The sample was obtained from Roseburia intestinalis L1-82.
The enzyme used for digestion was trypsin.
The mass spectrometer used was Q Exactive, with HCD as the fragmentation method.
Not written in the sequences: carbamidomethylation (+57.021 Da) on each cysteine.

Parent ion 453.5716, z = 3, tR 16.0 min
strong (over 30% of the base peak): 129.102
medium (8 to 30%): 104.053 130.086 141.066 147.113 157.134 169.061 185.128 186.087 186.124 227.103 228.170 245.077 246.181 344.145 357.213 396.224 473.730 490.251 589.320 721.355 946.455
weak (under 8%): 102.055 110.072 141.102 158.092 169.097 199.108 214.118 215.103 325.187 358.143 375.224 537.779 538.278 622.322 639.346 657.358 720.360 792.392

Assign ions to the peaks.
147.113 is y1 | 246.181 is y2 | 375.224 is y3 | 490.251 is y4 | 589.320 is y5 | 720.360 is y6 | 946.455 is y8 | 473.730 is y8 2+ | 537.779 is y9 2+ | 186.087 is b2 | 639.346 is b6 | 129.102 is y1-H2O | 130.086 is y1-NH3 | 228.170 is y2-H2O | 357.213 is y3-H2O | 169.061 is b2-NH3 | 396.224 is b4-NH3 | 622.322 is b6-NH3 | 158.092 is a2 | 186.124 is int NV-CO | 199.108 is int PE-CO | 214.118 is int NV | 215.103 is int VD | 227.103 is int PE | 245.077 is int DE | 344.145 is int VDE | 358.143 is int PEM | 102.055 is imm E | 104.053 is imm M | 538.278 is y9 2+ iso1

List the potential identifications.
ANVKPEMVDEVK
How sure: near certain, 99%
Runners-up: nothing close

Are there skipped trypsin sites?
No missed cleavages.

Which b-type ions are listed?
b2 and b6.

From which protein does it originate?
Acetyl-CoA acetyltransferase (ROSINTL182_05039, C7G582), residues 48 to 59; the same sequence is also encoded elsewhere (other genes: 1).

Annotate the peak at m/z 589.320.
The peak at m/z 589.320 comes from y5, that is, the last 5 residues (VDEVK), charge 1+.